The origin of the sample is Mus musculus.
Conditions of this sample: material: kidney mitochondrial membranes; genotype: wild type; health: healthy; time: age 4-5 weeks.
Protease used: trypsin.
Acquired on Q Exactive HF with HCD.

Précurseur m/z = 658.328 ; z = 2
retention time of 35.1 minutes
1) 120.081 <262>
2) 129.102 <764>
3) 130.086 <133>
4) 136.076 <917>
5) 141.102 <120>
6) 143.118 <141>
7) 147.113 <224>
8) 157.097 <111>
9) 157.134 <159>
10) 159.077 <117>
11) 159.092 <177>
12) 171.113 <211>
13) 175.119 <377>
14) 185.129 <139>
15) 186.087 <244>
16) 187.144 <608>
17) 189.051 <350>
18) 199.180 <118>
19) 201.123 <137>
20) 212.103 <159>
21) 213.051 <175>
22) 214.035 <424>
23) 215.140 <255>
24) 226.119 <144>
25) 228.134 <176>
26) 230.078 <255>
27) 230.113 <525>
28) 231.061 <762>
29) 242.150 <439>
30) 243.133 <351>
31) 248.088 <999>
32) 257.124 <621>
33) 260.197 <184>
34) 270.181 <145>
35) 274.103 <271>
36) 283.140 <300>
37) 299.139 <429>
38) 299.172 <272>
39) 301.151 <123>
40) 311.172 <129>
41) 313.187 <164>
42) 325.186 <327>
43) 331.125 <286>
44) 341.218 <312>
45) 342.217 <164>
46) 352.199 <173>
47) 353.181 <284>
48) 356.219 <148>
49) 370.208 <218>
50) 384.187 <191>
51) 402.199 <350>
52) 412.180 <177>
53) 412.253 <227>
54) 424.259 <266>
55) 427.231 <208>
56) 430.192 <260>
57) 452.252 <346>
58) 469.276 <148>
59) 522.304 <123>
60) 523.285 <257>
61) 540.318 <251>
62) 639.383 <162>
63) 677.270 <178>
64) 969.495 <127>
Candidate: QGAIVAVTGDGVND
Chance of being right: 99%
Formula: C54H90N16O22
Monoisotopic mass: 1314.6416 Da
Explained intensity: 37%
Cleavages seen: 8 of 13
Specificity: one end was not made by the enzyme
Stretches of unproven order: Q1-G2, T8-G11, N13-D14
Fragment assignments:
186.09	b2
230.08	y2-18
231.06	y2-17
242.15	internal-GAI
248.09	y2
257.12	b3
270.18	internal-VAV
274.10	internal-TGD
331.13	internal-TGDG
341.22	internal-GAIV
352.20	b4-18
353.18	b4-17
370.21	b4
452.25	b5-17
469.28	b5
522.30	b6-18
523.29	b6-17
540.32	b6
639.38	b7
677.27	y7
969.50	b11